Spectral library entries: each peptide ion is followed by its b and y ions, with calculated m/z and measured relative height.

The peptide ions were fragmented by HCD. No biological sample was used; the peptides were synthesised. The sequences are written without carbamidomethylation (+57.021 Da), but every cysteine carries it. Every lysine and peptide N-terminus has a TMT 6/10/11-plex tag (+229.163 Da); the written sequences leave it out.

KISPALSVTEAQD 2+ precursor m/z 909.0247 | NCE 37
134.045 40 y1
262.103 90 y2
333.140 40 y3
534.863 579 b6^2
578.379 999 b7^2
587.428 240 b1
627.913 200 b8^2
678.437 170 b9^2
700.512 130 b2
742.958 80 b10^2
778.477 20 b11^2
787.544 150 b3
955.634 110 b5
1068.718 90 b6
1155.750 120 b7
1254.819 40 b8
1355.866 20 b9
1484.909 20 b10

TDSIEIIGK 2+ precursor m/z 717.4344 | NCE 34
331.218 260 b1
376.276 280 y1
433.297 939 y2
446.245 999 b2
533.277 320 b3
546.381 529 y3
646.361 240 b4
659.465 300 y4
775.404 500 b5
788.508 240 y5
888.488 300 b6
901.592 60 y6
988.624 210 y7
1001.572 160 b7
1058.593 40 b8
1103.651 70 y8

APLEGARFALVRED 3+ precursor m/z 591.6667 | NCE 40
134.045 140 y1
301.207 999 b1
398.260 110 b2
419.188 110 y3
462.777 270 b7^2
503.277 50 y8^2
511.344 629 b3
518.257 170 y4
536.311 90 b8^2
567.307 849 y10^2
571.830 330 b9^2
628.372 639 b10^2
631.341 260 y5
640.387 460 b4
677.906 330 b11^2
688.370 70 y12^2
697.408 320 b5
702.378 380 y6
736.896 559 y13^2
768.445 120 b6
849.446 470 y7

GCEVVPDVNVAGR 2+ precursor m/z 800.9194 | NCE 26
175.119 100 y1
232.140 20 y2
287.192 60 b1
303.178 30 y3
402.246 30 y4
447.222 70 b2
516.289 40 y5
576.265 220 b3
615.357 999 y6
675.333 300 b4
730.384 20 y7
774.402 759 b5
827.437 529 y8
926.505 200 y9
986.481 789 b7
1025.574 170 y10
1085.550 70 b8
1154.616 60 y11
1199.593 60 b9
1298.661 40 b10
1314.647 50 y12
1369.698 30 b11

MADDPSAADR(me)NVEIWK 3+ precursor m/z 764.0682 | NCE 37
361.211 160 b1
376.276 240 y1
432.248 70 b2
547.275 320 b3
562.355 250 y2
594.359 290 y7^2
637.306 20 b10^2
662.302 899 b4
675.439 150 y3
694.327 20 b11^2
722.909 20 y10^2
804.482 130 y4
808.383 90 b13^2
814.952 999 y12^2
846.386 40 b6
864.925 20 b14^2
872.465 90 y13^2
903.550 50 y5
917.424 50 b7
965.497 70 y15^2
988.461 40 b8
1017.593 80 y6
1103.488 80 b9

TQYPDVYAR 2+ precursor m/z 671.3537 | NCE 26
175.119 230 y1
246.156 20 y2
312.161 10 y5^2
331.218 120 b1
409.219 30 y3
459.276 120 b2
508.288 999 y4
622.340 210 b3
720.367 160 y6
834.419 909 b5
883.431 90 y7
933.488 200 b6
1011.489 120 y8
1096.551 110 b7
1167.588 140 b8

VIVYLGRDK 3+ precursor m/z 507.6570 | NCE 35
329.239 545 b1
352.716 91 y4^2
376.276 636 y1
409.258 91 y5^2
442.323 454 b2
490.790 136 y6^2
491.303 636 y2
515.834 272 b7^2
540.324 227 y7^2
541.391 999 b3
573.348 272 b8^2
596.866 772 y8^2
647.404 91 y3
704.454 681 b4
817.539 91 b5

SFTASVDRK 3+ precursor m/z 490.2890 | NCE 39
266.692 999 y2^2
317.202 180 b1
324.206 40 y3^2
373.740 50 y4^2
376.276 549 y1
417.256 30 y5^2
452.774 60 y6^2
464.271 230 b2
503.298 100 y7^2
532.377 80 y2
547.296 260 b8^2
565.318 310 b3
576.832 180 y8^2
636.355 390 b4
723.387 370 b5
822.456 60 b6
833.504 40 y5
904.541 30 y6
937.483 190 b7